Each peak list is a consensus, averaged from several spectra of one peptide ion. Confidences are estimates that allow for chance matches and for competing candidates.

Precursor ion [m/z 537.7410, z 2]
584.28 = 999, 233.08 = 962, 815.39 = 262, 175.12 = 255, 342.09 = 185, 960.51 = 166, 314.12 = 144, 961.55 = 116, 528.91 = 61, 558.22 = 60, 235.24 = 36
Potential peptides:
- EMVMDFFR - 90%
Chemical formula: C48H71N11O13S2
Calculated mass: 1073.4674 Da
Bonds covered: 2 of 7
Order not shown by the fragments: E1-M4, D5-F7
Assignments: y1 at 175.12, a2 at 233.08, b3-H2O at 342.09, prec-H2O^2 at 528.91, y4 at 584.28

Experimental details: Material from Escherichia coli was analysed. The data were collected using HCD fragmentation. MS2 resolution: low (0.5 m/z tolerance).